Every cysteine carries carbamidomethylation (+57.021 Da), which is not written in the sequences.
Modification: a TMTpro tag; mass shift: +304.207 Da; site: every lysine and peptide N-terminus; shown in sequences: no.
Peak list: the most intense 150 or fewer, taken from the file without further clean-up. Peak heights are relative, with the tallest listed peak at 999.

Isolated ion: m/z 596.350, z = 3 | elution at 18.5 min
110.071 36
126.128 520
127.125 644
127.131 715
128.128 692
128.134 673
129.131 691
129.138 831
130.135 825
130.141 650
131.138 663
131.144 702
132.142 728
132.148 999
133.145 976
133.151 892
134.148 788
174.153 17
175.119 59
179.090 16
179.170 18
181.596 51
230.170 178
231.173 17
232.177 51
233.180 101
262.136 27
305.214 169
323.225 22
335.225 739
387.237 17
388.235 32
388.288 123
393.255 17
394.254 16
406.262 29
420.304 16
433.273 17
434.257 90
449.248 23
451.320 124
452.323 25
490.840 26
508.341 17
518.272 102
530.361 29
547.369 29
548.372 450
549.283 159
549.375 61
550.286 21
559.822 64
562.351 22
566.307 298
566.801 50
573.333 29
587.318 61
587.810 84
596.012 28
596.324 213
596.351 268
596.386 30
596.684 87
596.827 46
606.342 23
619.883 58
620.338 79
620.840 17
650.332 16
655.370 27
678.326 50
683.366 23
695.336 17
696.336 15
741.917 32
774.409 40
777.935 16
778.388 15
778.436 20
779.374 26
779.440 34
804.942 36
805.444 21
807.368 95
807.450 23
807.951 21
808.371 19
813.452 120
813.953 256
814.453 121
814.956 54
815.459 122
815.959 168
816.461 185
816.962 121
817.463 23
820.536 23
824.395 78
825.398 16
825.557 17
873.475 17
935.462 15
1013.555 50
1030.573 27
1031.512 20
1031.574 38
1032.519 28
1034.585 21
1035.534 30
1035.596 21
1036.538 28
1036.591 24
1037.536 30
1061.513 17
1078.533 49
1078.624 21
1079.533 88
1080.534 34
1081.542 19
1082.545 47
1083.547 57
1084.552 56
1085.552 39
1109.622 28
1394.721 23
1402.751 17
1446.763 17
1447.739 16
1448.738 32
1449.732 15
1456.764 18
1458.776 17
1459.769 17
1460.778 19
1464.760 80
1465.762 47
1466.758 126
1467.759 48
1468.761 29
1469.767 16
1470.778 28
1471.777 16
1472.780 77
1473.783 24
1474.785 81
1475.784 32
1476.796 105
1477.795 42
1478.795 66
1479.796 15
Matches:
1) EDEEKPK (98%)
Modifications: only the fixed ones
Source protein: Heat shock protein HSP 90-beta (Hsp90ab1, P11499)
Location: 243-249
Precursor neutral mass: 1786.028 Da
Order taken from the database: none
Assigned peaks: y1+ (451.320) | y2+ (548.372) | y3++ (490.840) | y5++ (619.883) | b1+ (434.257) | b2+ (549.283) | b3+ (678.326) | b4+ (807.368) | b5++ (620.338) | y2-H2O+ (530.361) | a1+ (406.262) | a3+ (650.332) | a4+ (779.374) | prec+++ (596.351) | cleaved tag (305.214) | tag reporter (126.128) | tag reporter (127.125) | tag reporter (127.131) | tag reporter (128.128) | tag reporter (128.134) | tag reporter (129.131) | tag reporter (129.138) | tag reporter (130.135) | tag reporter (130.141) | tag reporter (131.138) | tag reporter (131.144) | tag reporter (132.142) | tag reporter (132.148) | tag reporter (133.145) | tag reporter (133.151) | tag reporter (134.148) | y1+ isotope (452.323) | y2+ isotope (549.375) | b2+ isotope (550.286) | prec+++ isotope (596.684) | b5++ isotope (620.840) | b4+ isotope (808.371)

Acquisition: Species sampled: Mus musculus. Conditions of this sample: material: liver; mixed channels: liver from 8 mouse strains (129S1/SvImJ, A/J, C57BL/6J, CAST/EiJ, NOD/ShiLtJ, NZO/HlLtJ, PWK/PhJ, WSB/EiJ). Digestion enzyme: trypsin. Spectra were acquired by HCD fragmentation; the instrument was Orbitrap Eclipse.